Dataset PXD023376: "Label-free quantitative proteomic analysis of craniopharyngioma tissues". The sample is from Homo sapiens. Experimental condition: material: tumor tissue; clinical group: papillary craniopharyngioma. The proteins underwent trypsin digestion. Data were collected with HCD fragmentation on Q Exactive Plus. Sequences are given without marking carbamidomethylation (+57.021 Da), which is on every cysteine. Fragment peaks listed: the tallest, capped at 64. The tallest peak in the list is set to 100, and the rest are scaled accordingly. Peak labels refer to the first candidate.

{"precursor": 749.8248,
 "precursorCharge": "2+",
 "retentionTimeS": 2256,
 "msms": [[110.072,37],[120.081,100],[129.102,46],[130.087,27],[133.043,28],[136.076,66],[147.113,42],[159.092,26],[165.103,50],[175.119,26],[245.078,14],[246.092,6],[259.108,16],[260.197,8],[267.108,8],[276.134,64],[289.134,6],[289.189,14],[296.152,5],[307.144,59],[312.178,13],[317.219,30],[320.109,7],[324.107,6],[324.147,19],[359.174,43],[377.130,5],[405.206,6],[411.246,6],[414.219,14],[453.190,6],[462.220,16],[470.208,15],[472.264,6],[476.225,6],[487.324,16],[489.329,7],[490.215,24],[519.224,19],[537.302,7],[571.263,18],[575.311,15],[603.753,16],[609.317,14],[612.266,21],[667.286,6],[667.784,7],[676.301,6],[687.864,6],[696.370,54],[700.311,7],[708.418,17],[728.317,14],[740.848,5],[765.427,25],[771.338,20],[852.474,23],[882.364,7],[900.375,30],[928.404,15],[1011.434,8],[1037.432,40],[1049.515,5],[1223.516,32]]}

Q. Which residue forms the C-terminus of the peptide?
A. K, that is, lysine.

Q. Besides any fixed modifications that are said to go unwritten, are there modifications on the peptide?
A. No.

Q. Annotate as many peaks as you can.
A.
mz,ion
147.113,y1 +K
307.144,y2 +C
470.208,y3 +Y
571.263,y4 +T
771.338,y6 +AE
900.375,y7 +E
1037.432,y8 +H
519.224,y8 2+
1223.516,y9 +W
612.266,y9 2+
676.301,y10 2+ +Q
276.134,b2 +FQ
462.220,b3 +W
728.317,b5 +HE
928.404,b7 +AE
129.102,y1-H2O
130.087,y1-NH3
289.134,y2-H2O
882.364,y7-H2O
603.753,y9-NH3 2+
667.286,y10-H2O 2+
667.784,y10-NH3 2+
259.108,b2-NH3
1011.434,b8-H2O
267.108,int HE
296.152,int WH-CO
324.147,int WH
453.190,int WHE
110.072,Imm-H
120.081,Imm-F
133.043,Imm-C(cam)
136.076,Imm-Y
159.092,Imm-W

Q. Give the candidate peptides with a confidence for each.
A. FQWHEAETYCK (prob. 99%)

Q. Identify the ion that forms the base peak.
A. The peak at m/z 120.081 comes from Imm-F, that is, the immonium ion of phenylalanine.

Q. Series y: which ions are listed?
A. y1, y2, y3, y4, y6, y7, y8, y9 and y10.

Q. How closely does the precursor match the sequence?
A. The m/z calculates to 749.8246, so the error is +0.2 ppm.